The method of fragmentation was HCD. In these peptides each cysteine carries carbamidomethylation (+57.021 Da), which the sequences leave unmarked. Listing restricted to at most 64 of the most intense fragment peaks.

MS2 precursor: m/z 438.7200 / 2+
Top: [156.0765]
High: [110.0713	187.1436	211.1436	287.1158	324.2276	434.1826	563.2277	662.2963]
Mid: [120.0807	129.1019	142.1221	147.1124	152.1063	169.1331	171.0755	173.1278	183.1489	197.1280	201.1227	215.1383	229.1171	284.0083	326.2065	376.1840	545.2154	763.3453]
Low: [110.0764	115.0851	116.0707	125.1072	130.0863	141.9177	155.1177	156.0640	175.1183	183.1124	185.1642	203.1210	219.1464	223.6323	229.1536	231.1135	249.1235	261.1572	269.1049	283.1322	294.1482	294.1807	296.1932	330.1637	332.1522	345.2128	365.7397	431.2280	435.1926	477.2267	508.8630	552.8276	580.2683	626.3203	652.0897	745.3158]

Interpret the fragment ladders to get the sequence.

A precursor at m/z 438.7200 with charge 2+ means a neutral mass of 875.425 Da.

For the y series, read from the C-terminus and start from water plus a proton (19.018):
y1 156.0765: +137.0587 = H
y2 287.1158: +131.0393 = M
y3 434.1826: +147.0668 = F
y4 563.2277: +129.0451 = E
y5 662.2963: +99.0686 = V
y6 763.3453: +101.0490 = T
Last y ion to whole peptide (MH+): 113.09 = L/I

The matching peptide is LTVEFMH; 875.421 Da is its calculated mass. Telling L from I takes more than these masses.

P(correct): 90%
Explained peaks: 110.07 is imm. H | 120.08 is imm. F | 156.08 is y1 | 173.13 is int. TV-CO | 183.11 is int. TV-H2O | 187.14 is a2 | 197.13 is b2-H2O | 201.12 is int. TV | 215.14 is b2 | 229.12 is int. VE | 269.10 is y2-H2O | 287.12 is y2 | 296.19 is b3-H2O | 330.16 is int. TVE | 376.18 is int. VEF | 434.18 is y3 | 545.22 is y4-H2O | 563.23 is y4 | 662.30 is y5 | 763.35 is y6